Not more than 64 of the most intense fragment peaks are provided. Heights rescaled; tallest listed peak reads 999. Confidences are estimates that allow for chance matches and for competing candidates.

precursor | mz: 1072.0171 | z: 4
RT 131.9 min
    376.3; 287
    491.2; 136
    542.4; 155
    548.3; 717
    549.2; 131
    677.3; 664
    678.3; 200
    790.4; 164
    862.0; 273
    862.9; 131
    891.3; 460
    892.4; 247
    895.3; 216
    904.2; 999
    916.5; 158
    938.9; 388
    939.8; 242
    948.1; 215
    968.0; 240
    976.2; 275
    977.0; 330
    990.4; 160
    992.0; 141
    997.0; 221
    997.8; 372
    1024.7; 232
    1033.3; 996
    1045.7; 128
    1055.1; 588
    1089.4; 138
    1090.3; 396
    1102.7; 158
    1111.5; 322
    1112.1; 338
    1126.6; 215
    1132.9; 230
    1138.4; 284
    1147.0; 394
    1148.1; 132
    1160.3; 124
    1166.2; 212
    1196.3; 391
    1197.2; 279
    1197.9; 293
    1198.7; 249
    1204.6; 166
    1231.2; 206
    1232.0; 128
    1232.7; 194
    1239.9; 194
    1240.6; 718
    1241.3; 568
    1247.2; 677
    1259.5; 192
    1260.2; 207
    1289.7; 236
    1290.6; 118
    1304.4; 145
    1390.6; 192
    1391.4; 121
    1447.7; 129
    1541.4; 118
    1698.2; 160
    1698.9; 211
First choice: [TMT6plex]-QAIDDDC[Carbamidomethyl]NQTGQM[Oxidation]TAGLLDWPQGTFASQVTLEGDK[TMT6plex] - high, 90%
Calculated mass: 4284.0357 Da
Mass error: +0.8 ppm
Cleavages seen: 16 of 34
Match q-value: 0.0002
Residues the ladder does not order: Q1-I3, D4-T10, Q12-M13, T14-A15, G16-L17, P21-Q28
Marked peaks: 376.3 (y1) | 491.2 (y2) | 542.4 (b3) | 548.3 (y3) | 549.2 (y3 M+1) | 677.3 (y4) | 678.3 (y4 M+1) | 790.4 (y5) | 862.0 (b13++) | 891.3 (y6) | 892.4 (y6 M+1) | 904.2 (y15++) | 990.4 (y7) | 997.0 (y16++) | 1033.3 (b17++) | 1089.4 (b18++) | 1111.5 (y18++) | 1147.0 (b19++) | 1196.3 (y20++) | 1231.2 (b20-H2O++ or y21++) | 1239.9 (b20++) | 1390.6 (b10) | 1447.7 (b11) | 1698.2 (b29++)

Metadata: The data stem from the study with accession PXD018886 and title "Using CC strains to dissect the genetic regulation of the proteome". The sample was taken from Mus musculus. Sample conditions: material: liver; strain: Collaborative Cross inbred strains (mixed); mixed: 10 Collaborative Cross mice of both sexes plus pooled reference channel. For digestion, trypsin was used. Acquisition: CID on Orbitrap Fusion Lumos. Low-resolution MS/MS; allow 0.5 m/z on fragment masses.